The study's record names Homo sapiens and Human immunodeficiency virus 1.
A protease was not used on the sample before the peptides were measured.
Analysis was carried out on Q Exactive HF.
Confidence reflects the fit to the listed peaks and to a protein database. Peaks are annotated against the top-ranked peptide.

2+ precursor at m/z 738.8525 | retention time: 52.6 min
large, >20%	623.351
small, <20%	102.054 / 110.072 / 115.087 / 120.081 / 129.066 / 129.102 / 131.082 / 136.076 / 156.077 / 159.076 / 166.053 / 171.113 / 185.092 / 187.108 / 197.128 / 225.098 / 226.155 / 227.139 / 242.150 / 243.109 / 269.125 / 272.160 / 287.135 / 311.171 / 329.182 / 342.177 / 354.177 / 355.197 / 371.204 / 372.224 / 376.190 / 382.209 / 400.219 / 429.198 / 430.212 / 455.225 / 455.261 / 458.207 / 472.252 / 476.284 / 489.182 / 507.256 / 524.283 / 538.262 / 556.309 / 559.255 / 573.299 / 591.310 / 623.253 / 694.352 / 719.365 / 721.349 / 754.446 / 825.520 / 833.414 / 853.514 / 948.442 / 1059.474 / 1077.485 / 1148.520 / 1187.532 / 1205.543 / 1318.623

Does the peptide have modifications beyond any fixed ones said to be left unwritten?
No, none to report.

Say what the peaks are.
156.077,y1 +H
243.109,y2 +S
342.177,y3 +V
455.261,y4 +L
556.309,y5 +T
719.365,y6 +Y
833.414,y7 +N
948.442,y8 +D
1077.485,y9 +E
1148.520,y10 +A
1205.543,y11 +G
1318.623,y12 +L
159.076,b2 +SA
272.160,b3 +L
329.182,b4 +G
400.219,b5 +A
225.098,y2-H2O
1059.474,y9-H2O
1187.532,y11-H2O
311.171,b4-H2O
382.209,b5-H2O
131.082,a2
372.224,a5
242.150,int. ALG
102.054,Imm-E
110.072,Imm-H
136.076,Imm-Y

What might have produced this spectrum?
SALGAEDNYTLVSH
Chance of being right: 99%

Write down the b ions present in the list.
b2, b3, b4 and b5.

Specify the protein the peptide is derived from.
Methionine--tRNA ligase, cytoplasmic (MARS1, P56192, Homo sapiens), residues 567 to 580.